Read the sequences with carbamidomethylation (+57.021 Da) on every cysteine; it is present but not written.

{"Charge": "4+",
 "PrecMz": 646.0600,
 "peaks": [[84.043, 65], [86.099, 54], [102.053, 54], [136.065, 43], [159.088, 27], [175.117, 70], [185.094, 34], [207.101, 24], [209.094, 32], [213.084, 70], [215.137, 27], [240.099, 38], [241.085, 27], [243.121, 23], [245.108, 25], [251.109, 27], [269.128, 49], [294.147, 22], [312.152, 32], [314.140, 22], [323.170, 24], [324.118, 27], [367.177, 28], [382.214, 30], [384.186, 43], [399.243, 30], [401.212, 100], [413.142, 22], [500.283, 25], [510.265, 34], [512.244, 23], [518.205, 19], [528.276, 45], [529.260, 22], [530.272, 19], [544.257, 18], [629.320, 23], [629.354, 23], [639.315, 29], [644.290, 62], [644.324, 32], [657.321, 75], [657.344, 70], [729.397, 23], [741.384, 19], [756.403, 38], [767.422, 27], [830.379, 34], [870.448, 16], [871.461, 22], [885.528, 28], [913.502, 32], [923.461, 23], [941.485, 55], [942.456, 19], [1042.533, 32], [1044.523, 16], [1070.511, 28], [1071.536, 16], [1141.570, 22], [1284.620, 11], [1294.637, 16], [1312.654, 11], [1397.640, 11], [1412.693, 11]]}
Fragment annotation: 102.053 a1 | 175.117 y1 | 269.128 b2-17 | 314.140 y5-17(2+) | 382.214 b3-17 | 384.186 y3-17 | 401.212 y3 | 500.283 a4 | 510.265 b4-18 | 512.244 y4-18 | 528.276 b4 | 639.315 b5-18 | 644.290 y5 | 657.321 b5 | 756.403 b6 | 830.379 y6 | 870.448 b7 | 923.461 b8-18 | 941.485 b8 | 1070.511 b9 | 1294.637 b11-18 | 1312.654 b11
Assignment: ERLEEVNAELEQPDVWNEPER, 99%
Modifications: none
Formula: C110H169N31O41
Intensity explained: 42%
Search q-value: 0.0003
Species: Escherichia coli
Observed mass: 2580.211 Da

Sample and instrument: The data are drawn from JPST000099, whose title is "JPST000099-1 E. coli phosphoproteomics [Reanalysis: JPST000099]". Origin (species): Escherichia coli. Conditions of this sample: extract: phosphopeptide enrichment. Proteolytic enzyme: trypsin. Spectra were acquired on TripleTOF 5600.